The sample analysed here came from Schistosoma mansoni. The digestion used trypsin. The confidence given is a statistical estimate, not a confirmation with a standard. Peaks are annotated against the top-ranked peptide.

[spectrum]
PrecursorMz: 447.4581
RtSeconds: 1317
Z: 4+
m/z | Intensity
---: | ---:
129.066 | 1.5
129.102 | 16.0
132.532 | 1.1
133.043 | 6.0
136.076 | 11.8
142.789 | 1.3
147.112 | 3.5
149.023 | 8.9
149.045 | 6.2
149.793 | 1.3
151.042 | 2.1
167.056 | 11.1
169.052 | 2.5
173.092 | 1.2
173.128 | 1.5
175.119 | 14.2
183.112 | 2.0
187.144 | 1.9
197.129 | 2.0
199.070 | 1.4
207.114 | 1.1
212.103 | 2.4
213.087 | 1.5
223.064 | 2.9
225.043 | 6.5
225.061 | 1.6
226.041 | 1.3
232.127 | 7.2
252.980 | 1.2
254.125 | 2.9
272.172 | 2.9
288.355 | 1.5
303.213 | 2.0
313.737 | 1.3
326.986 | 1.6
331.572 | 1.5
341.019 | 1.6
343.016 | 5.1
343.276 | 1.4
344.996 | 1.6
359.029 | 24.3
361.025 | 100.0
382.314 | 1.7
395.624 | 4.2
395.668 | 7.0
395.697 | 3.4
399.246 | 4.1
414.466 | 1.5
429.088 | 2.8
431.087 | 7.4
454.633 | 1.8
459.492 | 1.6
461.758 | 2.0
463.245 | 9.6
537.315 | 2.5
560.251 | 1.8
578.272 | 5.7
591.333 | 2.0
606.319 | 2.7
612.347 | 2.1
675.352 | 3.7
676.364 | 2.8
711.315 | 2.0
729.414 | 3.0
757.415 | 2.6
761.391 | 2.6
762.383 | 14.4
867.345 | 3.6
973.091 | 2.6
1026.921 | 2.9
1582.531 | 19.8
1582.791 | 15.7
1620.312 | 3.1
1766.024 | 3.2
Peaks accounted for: 175.119 (y1) | 136.076 (Y immonium) | 463.245 (y3) | 232.127 (y3^2) | 133.043 (C(cam) immonium) | 578.272 (y4) | 399.246 (b3) | 867.345 (y6) | 729.414 (a6) | 254.125 (b2-NH3) | 757.415 (b6) | 303.213 (y2)
Ranking:
* NRKPNFYC[+57.0215]EDC[+57.0215]KR (confidence 0.99)
Modified residues: carbamidomethylation on C8 and carbamidomethylation on C11
Formula: C74H115N25O23S2
Share of listed intensity explained: 17%
Bonds covered: 7 of 12
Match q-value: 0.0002
Protein match: C2H2-type domain-containing protein (A0A5K4F0M7)
Protein positions: 190-202
Precursor neutral mass: 1785.803 Da